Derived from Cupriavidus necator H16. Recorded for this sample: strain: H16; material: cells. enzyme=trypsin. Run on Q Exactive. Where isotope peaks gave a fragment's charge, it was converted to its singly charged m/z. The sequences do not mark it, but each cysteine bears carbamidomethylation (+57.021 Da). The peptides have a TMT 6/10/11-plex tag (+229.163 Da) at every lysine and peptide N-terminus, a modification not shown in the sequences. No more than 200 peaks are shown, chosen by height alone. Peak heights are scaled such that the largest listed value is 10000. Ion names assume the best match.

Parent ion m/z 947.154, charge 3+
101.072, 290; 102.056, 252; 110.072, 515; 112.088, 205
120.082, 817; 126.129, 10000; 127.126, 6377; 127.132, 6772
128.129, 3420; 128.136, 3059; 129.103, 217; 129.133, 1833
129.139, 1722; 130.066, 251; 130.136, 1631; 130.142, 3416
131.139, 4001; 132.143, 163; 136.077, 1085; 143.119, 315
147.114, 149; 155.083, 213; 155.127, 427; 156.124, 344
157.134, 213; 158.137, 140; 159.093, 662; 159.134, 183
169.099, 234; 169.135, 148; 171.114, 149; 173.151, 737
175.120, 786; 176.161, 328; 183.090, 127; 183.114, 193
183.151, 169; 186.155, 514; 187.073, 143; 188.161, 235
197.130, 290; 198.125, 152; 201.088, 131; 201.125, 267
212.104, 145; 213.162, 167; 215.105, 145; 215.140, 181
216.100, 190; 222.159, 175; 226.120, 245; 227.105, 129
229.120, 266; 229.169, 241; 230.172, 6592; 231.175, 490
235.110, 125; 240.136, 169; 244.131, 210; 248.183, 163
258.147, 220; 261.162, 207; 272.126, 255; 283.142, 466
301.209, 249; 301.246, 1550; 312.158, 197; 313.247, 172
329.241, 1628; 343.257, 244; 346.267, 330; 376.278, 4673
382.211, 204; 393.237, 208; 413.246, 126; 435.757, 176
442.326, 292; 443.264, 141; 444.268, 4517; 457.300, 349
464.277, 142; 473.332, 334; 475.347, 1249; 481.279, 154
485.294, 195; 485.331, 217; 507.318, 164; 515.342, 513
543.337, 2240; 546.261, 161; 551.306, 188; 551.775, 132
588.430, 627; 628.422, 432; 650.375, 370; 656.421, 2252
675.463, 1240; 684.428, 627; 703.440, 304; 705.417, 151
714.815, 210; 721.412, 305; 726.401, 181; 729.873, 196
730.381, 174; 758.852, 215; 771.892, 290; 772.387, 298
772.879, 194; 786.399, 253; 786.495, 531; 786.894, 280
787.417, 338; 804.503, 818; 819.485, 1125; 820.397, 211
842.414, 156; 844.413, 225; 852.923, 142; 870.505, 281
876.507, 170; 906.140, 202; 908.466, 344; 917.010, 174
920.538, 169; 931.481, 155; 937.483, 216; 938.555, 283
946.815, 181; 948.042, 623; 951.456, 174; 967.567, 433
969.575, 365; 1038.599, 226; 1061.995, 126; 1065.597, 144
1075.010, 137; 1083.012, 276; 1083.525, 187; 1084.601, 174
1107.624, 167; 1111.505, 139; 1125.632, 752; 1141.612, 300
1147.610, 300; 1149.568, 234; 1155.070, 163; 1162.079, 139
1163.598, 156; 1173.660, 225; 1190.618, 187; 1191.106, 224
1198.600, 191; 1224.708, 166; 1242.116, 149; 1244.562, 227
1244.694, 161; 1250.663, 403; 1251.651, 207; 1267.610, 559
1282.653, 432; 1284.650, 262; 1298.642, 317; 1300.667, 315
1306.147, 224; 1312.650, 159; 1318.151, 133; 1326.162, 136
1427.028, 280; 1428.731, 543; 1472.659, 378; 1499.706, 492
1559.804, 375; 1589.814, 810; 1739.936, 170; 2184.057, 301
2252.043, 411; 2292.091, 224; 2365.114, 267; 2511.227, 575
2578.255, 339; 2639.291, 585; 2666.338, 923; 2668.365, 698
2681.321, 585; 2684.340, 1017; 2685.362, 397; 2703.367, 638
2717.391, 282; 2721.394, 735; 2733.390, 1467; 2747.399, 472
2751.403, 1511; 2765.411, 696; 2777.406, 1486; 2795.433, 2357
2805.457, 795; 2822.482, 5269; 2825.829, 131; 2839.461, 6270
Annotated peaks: nothing assigned
Shortlist: unknown